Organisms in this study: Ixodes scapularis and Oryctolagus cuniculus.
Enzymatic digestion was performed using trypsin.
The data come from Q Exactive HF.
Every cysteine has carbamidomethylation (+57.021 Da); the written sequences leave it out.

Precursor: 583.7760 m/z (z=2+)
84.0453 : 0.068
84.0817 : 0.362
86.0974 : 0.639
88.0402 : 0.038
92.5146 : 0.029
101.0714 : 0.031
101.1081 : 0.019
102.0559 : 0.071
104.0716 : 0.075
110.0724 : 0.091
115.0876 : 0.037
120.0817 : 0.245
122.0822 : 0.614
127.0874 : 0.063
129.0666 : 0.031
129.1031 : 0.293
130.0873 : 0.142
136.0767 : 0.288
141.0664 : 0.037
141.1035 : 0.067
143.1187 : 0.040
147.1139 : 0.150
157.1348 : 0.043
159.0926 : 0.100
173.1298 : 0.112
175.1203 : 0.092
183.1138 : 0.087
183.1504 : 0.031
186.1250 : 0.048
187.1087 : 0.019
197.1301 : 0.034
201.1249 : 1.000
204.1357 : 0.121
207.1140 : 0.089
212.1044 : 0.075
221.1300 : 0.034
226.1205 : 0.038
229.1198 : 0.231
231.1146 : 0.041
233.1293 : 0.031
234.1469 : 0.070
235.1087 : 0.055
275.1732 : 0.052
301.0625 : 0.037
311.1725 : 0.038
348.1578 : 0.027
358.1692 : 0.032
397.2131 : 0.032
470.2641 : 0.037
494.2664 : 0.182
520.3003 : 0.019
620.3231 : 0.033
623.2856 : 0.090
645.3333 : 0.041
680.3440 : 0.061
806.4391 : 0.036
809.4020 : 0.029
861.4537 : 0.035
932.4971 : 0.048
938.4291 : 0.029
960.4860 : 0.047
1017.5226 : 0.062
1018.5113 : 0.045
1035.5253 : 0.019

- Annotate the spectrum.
  147.1139	y1 +K
234.1469	y2 +S
397.2131	y3 +Y
494.2664	y4 +P
680.3440	y5 +W
938.4291	y7 +EE
229.1198	b2 +DL
358.1692	b3 +E
129.1031	y1-18
130.0873	y1-17
88.0402	a1
201.1249	a2
348.1578	PYS internal
84.0453	imm(E-18)
84.0817	imm(K-17)
86.0974	imm(L/I)
101.1081	imm(K)
102.0559	imm(E)
136.0767	imm(Y)
159.0926	imm(W)

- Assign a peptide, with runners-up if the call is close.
  - DLEEWPYSK - almost certain

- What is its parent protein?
  Putative vitellogenin-1 (A0A4D5RGV6, Ixodes scapularis), residues 684 to 692 (other genes whose proteins hold it: 2).

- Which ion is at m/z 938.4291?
  The ion at m/z 938.4291 is y7, corresponding to the last 7 residues (EEWPYSK), charge 1+.

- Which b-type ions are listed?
  b2 and b3.

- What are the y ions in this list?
  y1, y2, y3, y4, y5 and y7.